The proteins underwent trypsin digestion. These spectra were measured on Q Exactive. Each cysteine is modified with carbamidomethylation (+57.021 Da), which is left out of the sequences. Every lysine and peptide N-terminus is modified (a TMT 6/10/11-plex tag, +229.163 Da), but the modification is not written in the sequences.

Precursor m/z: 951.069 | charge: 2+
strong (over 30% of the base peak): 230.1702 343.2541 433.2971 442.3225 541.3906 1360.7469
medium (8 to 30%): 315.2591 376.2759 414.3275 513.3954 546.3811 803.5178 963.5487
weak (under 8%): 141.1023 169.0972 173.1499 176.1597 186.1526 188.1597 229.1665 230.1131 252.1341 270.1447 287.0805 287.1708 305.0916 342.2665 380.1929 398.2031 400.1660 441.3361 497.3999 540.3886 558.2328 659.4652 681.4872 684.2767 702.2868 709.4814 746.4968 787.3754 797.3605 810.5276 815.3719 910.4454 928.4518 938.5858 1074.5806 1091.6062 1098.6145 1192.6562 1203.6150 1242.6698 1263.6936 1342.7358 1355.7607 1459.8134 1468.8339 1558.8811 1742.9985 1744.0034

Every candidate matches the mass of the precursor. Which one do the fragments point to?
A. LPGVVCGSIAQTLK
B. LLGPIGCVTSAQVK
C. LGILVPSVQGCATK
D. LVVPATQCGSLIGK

Best fit: D
Totals of matched b and y ions: 3 for A, 3 for B, 3 for C and 23 for D.

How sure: near certain
Fragment matches:
- y1 +K, 376.28
- y2 +G, 433.30
- y3 +I, 546.38
- y4 +L, 659.47
- y5 +S, 746.50
- y6 +G, 803.52
- y7 +C, 963.55
- y8 +Q, 1091.61
- y9 +T, 1192.66
- y10 +A, 1263.69
- y11 +P, 1360.75
- y12 +V, 1459.81
- y13 +V, 1558.88
- b1 +L, 343.25
- b2 +V, 442.32
- b3 +V, 541.39
- b5 +PA, 709.48
- b6 +T, 810.53
- b7 +Q, 938.59
- b8 +C, 1098.61
- b10 +GS, 1242.67
- b11 +L, 1355.76
- b12 +I, 1468.83
- y8-NH3, 1074.58
- y11-H2O, 1342.74
- a1, 315.26
- a2, 414.33
- a3, 513.40
- a5, 681.49
- internal-PA-CO, 141.10
- internal-PA, 169.10
- internal-TQ, 230.11
- internal-PAT-H2O, 252.13
- internal-PAT, 270.14
- internal-CGS-H2O, 287.08
- internal-CGS, 305.09
- internal-PATQ, 398.20
- internal-PATQC, 558.23
- intact tag, 230.17